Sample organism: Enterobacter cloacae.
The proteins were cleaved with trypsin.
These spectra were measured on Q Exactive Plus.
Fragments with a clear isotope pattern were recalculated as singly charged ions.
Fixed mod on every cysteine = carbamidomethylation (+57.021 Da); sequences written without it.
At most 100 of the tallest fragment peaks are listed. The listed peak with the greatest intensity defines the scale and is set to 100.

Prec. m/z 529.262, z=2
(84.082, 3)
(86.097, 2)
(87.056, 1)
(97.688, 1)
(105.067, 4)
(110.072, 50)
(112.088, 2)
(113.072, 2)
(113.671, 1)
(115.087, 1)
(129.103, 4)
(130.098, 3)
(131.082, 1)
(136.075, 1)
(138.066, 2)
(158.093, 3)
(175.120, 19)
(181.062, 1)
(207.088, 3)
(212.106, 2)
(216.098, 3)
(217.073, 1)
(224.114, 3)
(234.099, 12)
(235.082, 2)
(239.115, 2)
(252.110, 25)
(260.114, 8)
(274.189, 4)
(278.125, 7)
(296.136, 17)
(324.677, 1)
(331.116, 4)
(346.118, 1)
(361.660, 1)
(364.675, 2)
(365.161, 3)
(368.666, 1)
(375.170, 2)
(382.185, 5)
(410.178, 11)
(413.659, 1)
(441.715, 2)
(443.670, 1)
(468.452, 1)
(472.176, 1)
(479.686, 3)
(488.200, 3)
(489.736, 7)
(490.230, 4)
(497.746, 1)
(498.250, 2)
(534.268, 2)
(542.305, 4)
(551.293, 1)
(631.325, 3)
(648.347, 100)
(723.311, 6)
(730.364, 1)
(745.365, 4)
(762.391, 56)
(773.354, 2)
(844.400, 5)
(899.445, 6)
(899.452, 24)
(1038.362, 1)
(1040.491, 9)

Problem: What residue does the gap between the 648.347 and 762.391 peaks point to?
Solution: Difference 114.044, in line with asparagine (N) (residue mass 114.043).

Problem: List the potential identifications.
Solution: GTHNPNYVR (near certain, 99%)

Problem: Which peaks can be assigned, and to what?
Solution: 87.056 (immonium N), 110.072 (immonium H), 112.088 (immonium R-NH3), 131.082 (a2), 136.075 (immonium Y), 158.093 (y1-NH3), 175.120 (y1), 224.114 (int. HN-CO), 239.115 (int. TH), 252.110 (int. HN), 274.189 (y2), 278.125 (b3-H2O), 296.136 (b3), 324.677 (y5++), 375.170 (int. PNY), 382.185 (a4), 410.178 (b4), 441.715 (y7-NH3++), 534.268 (y4-NH3), 551.293 (y4), 631.325 (y5-NH3), 648.347 (y5), 745.365 (y6-NH3), 762.391 (y6), 899.445 (y7)

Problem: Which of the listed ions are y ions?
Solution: y1, y2, y4, y5, y6 and y7.

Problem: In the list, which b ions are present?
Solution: b3 and b4.

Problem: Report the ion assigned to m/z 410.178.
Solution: m/z 410.178 is assigned as b4, that is, the first 4 residues (GTHN), charge 1+.